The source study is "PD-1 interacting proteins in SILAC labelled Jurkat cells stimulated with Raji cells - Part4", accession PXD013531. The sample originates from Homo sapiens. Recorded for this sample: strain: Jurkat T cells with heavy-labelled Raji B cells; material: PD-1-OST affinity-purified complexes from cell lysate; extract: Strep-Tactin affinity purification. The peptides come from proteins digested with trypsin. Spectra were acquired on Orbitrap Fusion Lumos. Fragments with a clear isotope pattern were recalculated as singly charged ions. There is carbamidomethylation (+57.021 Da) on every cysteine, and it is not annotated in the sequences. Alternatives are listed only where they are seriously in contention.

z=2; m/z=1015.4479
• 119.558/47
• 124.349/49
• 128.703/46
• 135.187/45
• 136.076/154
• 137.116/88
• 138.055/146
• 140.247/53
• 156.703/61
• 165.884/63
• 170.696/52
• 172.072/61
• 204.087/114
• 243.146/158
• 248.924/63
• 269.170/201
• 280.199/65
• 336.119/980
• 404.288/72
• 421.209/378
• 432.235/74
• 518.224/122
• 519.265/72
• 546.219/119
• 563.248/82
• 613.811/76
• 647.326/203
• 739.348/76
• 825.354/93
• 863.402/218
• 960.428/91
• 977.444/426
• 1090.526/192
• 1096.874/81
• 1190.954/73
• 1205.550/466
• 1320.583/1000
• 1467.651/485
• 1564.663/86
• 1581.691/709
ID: YGDINFDDLNSEQSYNK(+8)
Confidence: near certain, 99%
Molecular formula: C81[13C]6H124N20[15N]2O34
Theoretical neutral mass: 2028.8792 Da
Precursor error: +1.0 ppm
Cleavages seen: 12 of 16
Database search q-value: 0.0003
Protein's organism: Homo sapiens
Measured neutral mass: 2028.881 Da
Order not fixed by the main ion series: Y1-D3, S11-E12, N16-K17
Peak assignments: {"immonium Y": 136.076, "y1-H2O": 137.116, "y2": 269.170, "b3": 336.119, "y3": 432.235, "y4": 519.265, "b5-NH3": 546.219, "b5": 563.248, "y5": 647.326, "b7": 825.354, "y7": 863.402, "y8-NH3": 960.428, "y8": 977.444, "y9": 1090.526, "y10": 1205.550, "y11": 1320.583, "y12": 1467.651, "y13-NH3": 1564.663, "y13": 1581.691}